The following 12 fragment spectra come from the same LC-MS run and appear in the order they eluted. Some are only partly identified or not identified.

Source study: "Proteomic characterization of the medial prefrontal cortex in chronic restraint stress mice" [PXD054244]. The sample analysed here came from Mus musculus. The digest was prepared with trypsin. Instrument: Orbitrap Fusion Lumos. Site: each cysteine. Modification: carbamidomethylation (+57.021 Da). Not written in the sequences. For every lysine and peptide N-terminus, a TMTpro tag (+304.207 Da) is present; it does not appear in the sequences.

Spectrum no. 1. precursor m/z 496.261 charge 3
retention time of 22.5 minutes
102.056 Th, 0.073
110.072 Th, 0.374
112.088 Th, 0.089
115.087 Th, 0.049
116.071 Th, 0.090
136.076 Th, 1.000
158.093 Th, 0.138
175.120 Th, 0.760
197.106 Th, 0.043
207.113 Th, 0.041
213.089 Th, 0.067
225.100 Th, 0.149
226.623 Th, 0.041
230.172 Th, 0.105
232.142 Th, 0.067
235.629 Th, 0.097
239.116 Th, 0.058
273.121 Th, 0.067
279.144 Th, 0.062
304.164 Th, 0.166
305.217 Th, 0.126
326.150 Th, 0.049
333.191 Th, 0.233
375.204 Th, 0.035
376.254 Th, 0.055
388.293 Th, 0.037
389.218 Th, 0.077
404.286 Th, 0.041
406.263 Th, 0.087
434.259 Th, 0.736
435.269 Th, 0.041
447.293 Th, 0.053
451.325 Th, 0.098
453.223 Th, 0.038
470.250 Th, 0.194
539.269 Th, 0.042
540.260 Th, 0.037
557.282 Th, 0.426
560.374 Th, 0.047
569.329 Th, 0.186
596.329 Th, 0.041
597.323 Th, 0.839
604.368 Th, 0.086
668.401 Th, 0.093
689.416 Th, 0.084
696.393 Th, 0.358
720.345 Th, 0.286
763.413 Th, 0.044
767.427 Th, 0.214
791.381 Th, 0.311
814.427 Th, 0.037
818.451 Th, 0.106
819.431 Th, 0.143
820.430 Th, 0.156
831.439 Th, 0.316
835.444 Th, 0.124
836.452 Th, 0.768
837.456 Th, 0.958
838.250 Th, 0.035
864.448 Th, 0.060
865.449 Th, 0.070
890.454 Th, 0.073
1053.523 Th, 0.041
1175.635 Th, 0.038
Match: EYVAYSHTGR
Estimated confidence: very high
Peak assignments:
Imm-Y	136.076
b2	597.323
y1	175.120
b1	434.259
y5	557.282
Imm-H	110.072
b3	696.393
y7	791.381
y6	720.345
y3	333.191
b4	767.427
y4	470.250
a2	569.329
internal SH	225.100
y1-NH3	158.093
tag ion	305.217
y4 2+	235.629
a3	668.401
Imm-R-NH3	112.088
a1	406.263
Imm-E	102.056
y8	890.454
y2	232.142
y5 2+	279.144
internal HT	239.116
internal SHT	326.150
internal SH-CO	197.106
y5-H2O	539.269
y4-H2O 2+	226.623
y9	1053.523
y4-NH3	453.223
y5-NH3	540.260

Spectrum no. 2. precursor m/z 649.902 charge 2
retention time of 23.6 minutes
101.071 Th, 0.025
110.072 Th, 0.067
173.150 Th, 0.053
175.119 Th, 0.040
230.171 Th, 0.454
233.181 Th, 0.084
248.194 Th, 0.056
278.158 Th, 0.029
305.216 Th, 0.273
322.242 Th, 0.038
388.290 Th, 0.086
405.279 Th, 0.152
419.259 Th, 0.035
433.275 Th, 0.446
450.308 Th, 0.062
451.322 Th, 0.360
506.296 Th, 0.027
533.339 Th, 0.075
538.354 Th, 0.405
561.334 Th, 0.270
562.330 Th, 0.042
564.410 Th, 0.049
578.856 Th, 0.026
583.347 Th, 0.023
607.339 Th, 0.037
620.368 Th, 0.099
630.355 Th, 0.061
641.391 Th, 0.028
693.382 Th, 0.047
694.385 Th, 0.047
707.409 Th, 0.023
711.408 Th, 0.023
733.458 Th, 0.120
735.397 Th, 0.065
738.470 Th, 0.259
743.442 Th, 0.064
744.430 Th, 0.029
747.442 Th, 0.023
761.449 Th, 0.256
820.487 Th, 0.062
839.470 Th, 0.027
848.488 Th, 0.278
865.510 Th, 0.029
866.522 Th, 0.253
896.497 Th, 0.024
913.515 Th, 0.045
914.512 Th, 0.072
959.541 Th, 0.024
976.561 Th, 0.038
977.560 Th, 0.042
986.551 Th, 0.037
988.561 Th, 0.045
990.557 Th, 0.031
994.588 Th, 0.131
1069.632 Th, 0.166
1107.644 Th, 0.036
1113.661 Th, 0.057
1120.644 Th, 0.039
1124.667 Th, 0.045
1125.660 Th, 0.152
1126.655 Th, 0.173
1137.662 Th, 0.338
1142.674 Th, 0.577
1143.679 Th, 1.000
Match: SGGTQLK
Estimated confidence: low
Peak assignments:
y1	451.322
b6	848.488
tag ion	305.216
b5	735.397
a6	820.487
y2	564.410
b4	607.339
p-NH3 2+	641.391
b3	506.296
Imm-Q	101.071
a5	707.409

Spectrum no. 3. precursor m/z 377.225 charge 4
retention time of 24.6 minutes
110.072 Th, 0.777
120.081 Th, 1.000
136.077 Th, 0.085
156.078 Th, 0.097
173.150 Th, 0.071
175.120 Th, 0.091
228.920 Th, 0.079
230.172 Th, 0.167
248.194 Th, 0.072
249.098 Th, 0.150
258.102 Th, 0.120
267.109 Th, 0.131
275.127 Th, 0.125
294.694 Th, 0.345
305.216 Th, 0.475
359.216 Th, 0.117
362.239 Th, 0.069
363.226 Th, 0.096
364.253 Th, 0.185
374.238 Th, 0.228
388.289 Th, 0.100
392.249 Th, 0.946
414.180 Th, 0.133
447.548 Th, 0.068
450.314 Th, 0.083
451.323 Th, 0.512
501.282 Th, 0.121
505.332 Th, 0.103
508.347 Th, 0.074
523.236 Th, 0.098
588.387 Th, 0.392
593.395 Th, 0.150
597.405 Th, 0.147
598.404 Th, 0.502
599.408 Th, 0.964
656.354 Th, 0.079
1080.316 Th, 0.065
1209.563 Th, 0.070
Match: SLFEHHK
Estimated confidence: very high
Peak assignments:
Imm-F	120.081
b1	392.249
Imm-H	110.072
y1	451.323
tag ion	305.216
y2	588.387
y2 2+	294.694
a1	364.253
internal EH-H2O	249.098
internal FEH	414.180
internal EH	267.109
internal HH	275.127
y5 2+	501.282
b2	505.332
y3 2+	363.226

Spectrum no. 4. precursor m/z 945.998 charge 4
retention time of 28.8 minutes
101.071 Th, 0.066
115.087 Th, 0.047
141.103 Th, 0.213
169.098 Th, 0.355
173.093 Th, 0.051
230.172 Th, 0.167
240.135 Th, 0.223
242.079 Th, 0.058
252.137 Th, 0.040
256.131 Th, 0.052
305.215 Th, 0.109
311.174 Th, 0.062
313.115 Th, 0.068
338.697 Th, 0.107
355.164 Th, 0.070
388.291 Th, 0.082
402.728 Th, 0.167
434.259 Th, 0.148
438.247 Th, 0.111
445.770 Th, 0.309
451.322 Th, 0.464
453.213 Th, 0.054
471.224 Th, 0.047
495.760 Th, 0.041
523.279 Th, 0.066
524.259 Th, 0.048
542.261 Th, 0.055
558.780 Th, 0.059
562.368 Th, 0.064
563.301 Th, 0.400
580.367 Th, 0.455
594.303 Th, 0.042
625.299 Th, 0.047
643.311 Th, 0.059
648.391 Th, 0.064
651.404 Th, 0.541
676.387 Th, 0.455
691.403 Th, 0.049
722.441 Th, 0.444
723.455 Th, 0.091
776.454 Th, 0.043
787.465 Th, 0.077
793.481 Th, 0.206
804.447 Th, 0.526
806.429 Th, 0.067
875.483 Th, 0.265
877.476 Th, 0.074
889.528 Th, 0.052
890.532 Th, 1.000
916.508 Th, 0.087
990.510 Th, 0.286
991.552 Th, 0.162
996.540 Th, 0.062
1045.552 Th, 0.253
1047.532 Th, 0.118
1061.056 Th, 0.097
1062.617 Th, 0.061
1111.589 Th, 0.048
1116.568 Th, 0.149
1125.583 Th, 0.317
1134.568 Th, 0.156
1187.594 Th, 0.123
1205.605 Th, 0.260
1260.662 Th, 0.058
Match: EELQANGSAPAADKEEPASGSAATPAAAEK
Estimated confidence: high
Peak assignments:
y6	890.532
y3	651.404
b4	804.447
y1	451.322
y2	580.367
b3	676.387
y4	722.441
b2	563.301
internal AP	169.098
y6 2+	445.770
b5	875.483
internal APA	240.135
internal AP-CO	141.103
y5	793.481
b1	434.259
b9-NH3	1187.594
tag ion	305.215
internal PAADKE	916.508
internal PAADK	787.465
internal PAAD	355.164
internal DKEE	806.429
Imm-Q	101.071
a3	648.391
internal APAA	311.174
y8	1062.617
internal SAP	256.131
internal AT	173.093
internal KEE	691.403
internal PASGSA	471.224
y5-NH3	776.454

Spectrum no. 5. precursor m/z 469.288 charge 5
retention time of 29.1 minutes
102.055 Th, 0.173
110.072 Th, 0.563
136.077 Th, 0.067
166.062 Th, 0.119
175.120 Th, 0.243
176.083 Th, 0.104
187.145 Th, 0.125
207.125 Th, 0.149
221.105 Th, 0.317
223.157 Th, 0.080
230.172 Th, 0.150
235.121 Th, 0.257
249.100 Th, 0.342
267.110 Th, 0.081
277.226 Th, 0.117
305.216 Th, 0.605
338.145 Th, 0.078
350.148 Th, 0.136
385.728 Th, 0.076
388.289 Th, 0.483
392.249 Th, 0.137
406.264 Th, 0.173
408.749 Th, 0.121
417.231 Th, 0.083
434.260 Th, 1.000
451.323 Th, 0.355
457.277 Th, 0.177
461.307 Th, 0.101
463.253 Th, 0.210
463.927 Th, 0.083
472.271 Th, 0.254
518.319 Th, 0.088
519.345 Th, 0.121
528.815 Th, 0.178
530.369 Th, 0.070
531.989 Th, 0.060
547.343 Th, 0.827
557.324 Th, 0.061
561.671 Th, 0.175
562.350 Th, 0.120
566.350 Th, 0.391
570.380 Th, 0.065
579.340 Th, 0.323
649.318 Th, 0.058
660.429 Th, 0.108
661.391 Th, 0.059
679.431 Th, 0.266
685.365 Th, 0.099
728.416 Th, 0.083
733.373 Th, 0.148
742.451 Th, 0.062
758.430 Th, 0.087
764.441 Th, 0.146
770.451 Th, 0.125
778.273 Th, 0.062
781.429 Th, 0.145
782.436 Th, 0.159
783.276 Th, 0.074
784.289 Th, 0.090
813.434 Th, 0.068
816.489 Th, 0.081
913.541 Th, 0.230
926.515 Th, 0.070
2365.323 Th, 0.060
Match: ELIAEHKPHIDK
Estimated confidence: very high
Peak assignments:
b1	434.260
b2	547.343
tag ion	305.216
Imm-H	110.072
y2	566.350
y1	451.323
y3	679.431
y5	913.541
y5 2+	457.277
y9 3+	561.671
a1	406.264
Imm-E	102.055
internal AEHK	770.451
a2	519.345
y4 2+	408.749
b3	660.429
y4	816.489
internal AEH	338.145

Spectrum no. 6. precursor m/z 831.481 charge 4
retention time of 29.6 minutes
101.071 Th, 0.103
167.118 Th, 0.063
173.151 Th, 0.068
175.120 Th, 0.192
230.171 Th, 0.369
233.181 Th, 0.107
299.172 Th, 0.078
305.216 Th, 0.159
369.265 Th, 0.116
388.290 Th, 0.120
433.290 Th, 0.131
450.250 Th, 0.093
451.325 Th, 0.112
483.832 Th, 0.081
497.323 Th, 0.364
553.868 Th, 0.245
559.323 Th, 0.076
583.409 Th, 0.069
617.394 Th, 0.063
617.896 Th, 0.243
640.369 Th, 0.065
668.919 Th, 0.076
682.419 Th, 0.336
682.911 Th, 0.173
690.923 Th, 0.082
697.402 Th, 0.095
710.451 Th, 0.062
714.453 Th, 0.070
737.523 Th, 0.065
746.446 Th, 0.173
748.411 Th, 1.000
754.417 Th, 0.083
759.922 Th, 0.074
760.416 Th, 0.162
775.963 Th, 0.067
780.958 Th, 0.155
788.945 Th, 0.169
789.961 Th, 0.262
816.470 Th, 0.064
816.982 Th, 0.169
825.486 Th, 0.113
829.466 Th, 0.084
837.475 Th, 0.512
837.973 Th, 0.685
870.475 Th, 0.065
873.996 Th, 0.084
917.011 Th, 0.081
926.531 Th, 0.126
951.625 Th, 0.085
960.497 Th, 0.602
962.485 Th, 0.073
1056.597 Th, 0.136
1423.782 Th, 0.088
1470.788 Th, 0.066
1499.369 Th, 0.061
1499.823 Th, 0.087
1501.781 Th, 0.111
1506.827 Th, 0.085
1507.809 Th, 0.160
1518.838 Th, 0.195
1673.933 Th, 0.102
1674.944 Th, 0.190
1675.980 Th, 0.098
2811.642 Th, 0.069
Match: KQQLQEQSAPPSKPDGQLQFR
Estimated confidence: very high
Peak assignments:
y6	748.411
y12 2+ M+1	837.973
y8	960.497
y12 2+	837.475
b3 2+	497.323
b6 2+	682.419
b8 2+	789.961
b4 2+	553.868
b5 2+	617.896
y1	175.120
y12 M+1	1674.944
b7 2+	746.446
y11 2+	788.945
b9-NH3 2+	816.982
tag ion	305.216
b8-H2O 2+	780.958
b2 2+	433.290
internal PPSKPD	926.531
b1 2+	369.265
b9 2+	825.486
Imm-Q	101.071
y12	1673.933
y3	450.250
b10 2+	873.996
internal GQL	299.172
internal PPSK	714.453
b1	737.523
b9-H2O 2+	816.470
internal PSK	617.394

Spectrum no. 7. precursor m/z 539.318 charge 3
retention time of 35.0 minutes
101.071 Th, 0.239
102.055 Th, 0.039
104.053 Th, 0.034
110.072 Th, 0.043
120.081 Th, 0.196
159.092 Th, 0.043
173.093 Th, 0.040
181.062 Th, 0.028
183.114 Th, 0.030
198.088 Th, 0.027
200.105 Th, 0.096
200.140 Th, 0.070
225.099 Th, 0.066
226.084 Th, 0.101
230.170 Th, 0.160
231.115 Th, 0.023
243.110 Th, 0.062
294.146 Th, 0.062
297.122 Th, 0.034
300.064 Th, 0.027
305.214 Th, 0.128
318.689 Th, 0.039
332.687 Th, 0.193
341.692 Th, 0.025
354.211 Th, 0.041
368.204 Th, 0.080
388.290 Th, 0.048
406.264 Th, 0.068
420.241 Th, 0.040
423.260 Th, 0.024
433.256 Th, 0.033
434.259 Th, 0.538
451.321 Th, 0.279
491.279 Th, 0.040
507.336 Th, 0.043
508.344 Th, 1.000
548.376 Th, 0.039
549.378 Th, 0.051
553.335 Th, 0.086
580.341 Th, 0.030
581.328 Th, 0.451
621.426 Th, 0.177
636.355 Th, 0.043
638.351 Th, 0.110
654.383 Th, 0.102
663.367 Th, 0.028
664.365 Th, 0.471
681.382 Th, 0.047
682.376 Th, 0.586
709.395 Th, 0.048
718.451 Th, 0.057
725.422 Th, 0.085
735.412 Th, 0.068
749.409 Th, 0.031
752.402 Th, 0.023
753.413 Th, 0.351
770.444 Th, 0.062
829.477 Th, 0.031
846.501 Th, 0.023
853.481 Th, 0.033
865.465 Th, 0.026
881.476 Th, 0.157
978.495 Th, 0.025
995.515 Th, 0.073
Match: EFTAQNLGK
Estimated confidence: very high
Peak assignments:
y2	508.344
b3	682.376
b1	434.259
b3-H2O	664.365
b2	581.328
b4	753.413
y1	451.321
Imm-Q	101.071
Imm-F	120.081
y3	621.426
b5	881.476
tag ion	305.214
a3	654.383
internal AQ	200.105
a2	553.335
a4	725.422
b6	995.515
a1	406.264
internal QN	243.110
y4-NH3	718.451
internal TA	173.093
Imm-E	102.055
a5	853.481
b6-NH3	978.495
y5-NH3	846.501

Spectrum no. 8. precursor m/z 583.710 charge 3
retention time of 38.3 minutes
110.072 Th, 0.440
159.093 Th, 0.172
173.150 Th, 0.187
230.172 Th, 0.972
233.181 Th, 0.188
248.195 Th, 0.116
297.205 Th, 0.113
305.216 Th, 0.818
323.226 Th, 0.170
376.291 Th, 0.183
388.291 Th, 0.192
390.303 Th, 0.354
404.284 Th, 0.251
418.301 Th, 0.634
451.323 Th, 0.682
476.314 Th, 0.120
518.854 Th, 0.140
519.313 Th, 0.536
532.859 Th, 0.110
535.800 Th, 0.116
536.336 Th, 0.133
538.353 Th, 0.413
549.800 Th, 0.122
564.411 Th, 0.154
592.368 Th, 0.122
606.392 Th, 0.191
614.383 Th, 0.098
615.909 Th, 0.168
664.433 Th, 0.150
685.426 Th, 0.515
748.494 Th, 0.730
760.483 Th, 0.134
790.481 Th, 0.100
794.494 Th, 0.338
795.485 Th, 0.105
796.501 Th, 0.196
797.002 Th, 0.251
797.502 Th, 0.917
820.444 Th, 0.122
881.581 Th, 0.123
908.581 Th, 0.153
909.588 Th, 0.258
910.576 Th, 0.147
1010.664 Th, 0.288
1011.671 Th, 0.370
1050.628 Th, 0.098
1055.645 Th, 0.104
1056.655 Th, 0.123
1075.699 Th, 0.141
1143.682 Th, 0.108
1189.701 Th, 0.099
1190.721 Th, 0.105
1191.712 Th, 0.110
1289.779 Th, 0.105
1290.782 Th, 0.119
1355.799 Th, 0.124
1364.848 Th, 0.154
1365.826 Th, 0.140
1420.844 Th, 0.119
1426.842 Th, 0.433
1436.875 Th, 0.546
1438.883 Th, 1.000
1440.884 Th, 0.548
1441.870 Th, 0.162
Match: VDKIFSK
Estimated confidence: very high
Peak assignments:
tag ion	305.216
y1	451.323
b2	519.313
y3	685.426
y2	538.353
b1	404.284
b5 2+	606.392
a1	376.291
y5 2+	615.909
b3 2+	476.314
b4 2+	532.859

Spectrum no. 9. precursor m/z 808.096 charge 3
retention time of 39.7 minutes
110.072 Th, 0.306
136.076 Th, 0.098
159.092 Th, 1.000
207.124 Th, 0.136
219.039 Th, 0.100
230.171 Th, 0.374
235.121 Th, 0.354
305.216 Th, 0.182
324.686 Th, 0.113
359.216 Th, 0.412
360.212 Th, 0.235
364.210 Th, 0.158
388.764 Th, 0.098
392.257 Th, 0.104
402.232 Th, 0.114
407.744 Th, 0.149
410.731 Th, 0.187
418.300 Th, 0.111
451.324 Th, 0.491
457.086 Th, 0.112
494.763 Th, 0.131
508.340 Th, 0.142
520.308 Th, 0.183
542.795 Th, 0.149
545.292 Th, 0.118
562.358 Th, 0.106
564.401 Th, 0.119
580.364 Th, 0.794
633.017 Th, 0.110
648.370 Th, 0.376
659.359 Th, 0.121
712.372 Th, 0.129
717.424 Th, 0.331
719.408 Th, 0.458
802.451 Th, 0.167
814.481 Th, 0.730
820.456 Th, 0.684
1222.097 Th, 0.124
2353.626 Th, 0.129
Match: SGAQATWTEVSWPHEK
Estimated confidence: very high
Peak assignments:
Imm-W	159.092
y2	580.364
y4	814.481
b6	820.456
y1	451.324
b5	719.408
y3 2+	359.216
b4	648.370
internal PH	235.121
y3	717.424
Imm-H	110.072
b3	520.308
tag ion	305.216
b6-H2O	802.451
y4 2+	407.744
internal PH-CO	207.124
y2-H2O	562.358

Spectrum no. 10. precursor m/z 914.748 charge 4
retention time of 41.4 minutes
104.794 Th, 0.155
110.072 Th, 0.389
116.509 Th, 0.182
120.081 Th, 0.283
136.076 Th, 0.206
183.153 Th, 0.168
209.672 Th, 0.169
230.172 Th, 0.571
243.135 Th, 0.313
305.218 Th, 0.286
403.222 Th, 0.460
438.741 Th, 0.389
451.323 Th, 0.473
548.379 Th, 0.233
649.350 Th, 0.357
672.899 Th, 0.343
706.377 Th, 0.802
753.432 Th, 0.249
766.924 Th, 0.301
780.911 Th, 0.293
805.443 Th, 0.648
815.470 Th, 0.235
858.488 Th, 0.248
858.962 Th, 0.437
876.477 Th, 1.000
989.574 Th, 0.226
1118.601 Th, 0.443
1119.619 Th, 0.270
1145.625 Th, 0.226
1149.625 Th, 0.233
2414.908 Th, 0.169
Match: TQDGVALEIQPLNSQEGLDSEDKEK
Estimated confidence: high
Peak assignments:
b6	876.477
b4	706.377
b5	805.443
y1	451.323
b8	1118.601
b3	649.350
tag ion	305.218
b7	989.574

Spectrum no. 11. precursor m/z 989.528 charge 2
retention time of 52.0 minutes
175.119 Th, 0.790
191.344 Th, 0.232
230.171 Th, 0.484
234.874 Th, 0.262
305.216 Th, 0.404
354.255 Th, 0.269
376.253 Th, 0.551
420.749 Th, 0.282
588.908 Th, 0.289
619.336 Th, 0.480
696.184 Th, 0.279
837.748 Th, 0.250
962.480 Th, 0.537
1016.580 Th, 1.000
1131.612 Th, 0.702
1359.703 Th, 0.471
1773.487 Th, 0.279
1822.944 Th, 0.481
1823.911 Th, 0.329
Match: AQDLDDLENTVATLR
Estimated confidence: high
Peak assignments:
y9	1016.580
y1	175.119
y10	1131.612
b1	376.253
b6	962.480
b3	619.336
y12	1359.703
tag ion	305.216

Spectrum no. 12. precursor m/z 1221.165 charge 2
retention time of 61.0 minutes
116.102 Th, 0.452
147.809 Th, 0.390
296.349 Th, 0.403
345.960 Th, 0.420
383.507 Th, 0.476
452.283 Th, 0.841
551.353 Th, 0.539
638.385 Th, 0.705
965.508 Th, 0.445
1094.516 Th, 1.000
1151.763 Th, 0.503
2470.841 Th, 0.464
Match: FVSPLTLVADEGWFIAESR
Estimated confidence: low
Peak assignments:
y9	1094.516
b1	452.283
b3	638.385
b2	551.353